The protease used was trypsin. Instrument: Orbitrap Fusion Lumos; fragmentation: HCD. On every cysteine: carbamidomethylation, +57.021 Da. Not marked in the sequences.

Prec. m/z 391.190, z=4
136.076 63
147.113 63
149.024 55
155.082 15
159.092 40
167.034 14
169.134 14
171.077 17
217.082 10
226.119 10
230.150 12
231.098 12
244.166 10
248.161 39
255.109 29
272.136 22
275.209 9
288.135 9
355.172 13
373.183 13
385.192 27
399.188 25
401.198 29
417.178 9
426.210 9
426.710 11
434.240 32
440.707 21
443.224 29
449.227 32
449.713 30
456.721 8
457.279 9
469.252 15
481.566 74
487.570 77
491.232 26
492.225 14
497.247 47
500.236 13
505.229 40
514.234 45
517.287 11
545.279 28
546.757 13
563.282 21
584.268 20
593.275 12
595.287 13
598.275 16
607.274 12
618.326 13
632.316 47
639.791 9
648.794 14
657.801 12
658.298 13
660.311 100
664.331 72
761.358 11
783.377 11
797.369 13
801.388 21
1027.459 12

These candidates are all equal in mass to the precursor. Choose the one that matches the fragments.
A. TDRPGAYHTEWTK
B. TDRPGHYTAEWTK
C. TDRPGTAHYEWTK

Option A. A count of matched b and y ions gives 17 for A, 13 for B and 12 for C.

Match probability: 99%
Annotated peaks: imm Y at 136.076; y1 at 147.113; int PG at 155.082; imm W at 159.092; b2 at 217.082; int PGA at 226.119; y2-H2O at 230.150; int TE at 231.098; y2 at 248.161; int DR at 272.136; int WT at 288.135; b3-H2O at 355.172; b3 at 373.183; y6(2+) at 401.198; int TEW at 417.178; int DRPG at 426.210; y3 at 434.240; b8-H2O(2+) at 440.707; y11(3+) at 449.227; b8(2+) at 449.713; y12(3+) at 487.570; b9-H2O(2+) at 491.232; b9(2+) at 500.236; y9(2+) at 546.757; y4 at 563.282; y10(2+) at 595.287; b11-H2O(2+) at 648.794; b11(2+) at 657.801; b11(2+)+i at 658.298; y5 at 664.331; b7 at 761.358; y6-H2O at 783.377; y6 at 801.388